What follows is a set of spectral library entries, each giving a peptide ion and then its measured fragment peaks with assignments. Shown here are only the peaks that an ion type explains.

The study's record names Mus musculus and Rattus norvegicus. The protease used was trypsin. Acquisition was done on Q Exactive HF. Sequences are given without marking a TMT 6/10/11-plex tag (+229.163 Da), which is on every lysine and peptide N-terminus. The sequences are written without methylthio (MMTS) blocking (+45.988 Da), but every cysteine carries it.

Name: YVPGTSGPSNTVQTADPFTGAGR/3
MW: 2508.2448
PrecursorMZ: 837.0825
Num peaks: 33
120.080 9 immonium F
155.080 5 internal-PG
157.096 3 internal-PS-CO
158.091 7 y1-NH3
159.075 3 internal-GT
175.118 10 y1
185.091 9 internal-PS
215.112 4 y2-NH3
217.132 18 internal-PF-CO
228.133 3 internal-VQ
230.169 70 cleaved tag
232.139 3 y2
245.126 11 internal-PF
299.134 3 internal-PSN
360.195 8 y4
365.237 19 a1
393.231 71 b1
461.241 4 y5
464.305 17 a2
492.299 75 b2
608.307 4 y6
646.372 9 b4
687.355 5 y7-H2O
705.364 100 y7
747.415 14 b5
820.390 10 y8
834.451 14 b6
992.469 17 y10
1075.543 5 b9
1102.519 9 y11-H2O
1103.507 10 y11-NH3
1120.533 23 y11
1219.599 4 y12
Est. probability: 99%